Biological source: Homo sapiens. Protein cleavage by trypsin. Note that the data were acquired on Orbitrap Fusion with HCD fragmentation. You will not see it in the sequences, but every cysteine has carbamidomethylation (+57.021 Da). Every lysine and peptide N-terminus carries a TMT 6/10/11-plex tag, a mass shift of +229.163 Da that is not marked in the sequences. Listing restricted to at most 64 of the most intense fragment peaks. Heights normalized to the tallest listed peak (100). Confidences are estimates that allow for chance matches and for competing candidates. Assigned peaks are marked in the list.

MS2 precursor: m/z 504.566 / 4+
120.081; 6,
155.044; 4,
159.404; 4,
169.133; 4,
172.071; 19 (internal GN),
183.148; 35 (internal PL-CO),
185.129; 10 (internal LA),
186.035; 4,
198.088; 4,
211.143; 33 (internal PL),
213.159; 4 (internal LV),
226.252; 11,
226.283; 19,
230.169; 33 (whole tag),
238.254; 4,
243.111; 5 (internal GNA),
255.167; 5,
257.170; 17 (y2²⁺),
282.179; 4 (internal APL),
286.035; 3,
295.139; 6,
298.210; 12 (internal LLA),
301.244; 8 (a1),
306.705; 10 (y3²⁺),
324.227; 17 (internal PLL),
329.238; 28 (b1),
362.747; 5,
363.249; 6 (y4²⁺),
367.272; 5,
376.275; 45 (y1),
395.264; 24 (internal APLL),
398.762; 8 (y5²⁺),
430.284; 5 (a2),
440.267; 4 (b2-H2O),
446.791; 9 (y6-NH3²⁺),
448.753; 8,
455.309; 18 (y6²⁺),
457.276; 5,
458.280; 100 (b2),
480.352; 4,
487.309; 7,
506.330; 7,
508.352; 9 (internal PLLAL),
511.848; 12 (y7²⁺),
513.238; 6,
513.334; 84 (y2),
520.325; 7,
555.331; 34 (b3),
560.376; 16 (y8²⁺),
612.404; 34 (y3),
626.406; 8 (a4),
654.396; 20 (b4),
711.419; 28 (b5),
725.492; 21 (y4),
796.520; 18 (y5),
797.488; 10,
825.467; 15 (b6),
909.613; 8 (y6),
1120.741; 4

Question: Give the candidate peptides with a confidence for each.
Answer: VEPVGNAPLLALVHK
Estimated confidence: very high

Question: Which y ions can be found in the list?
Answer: y1, y2, y3, y4, y5, y6, y7 and y8.

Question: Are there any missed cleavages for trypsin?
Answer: It has none.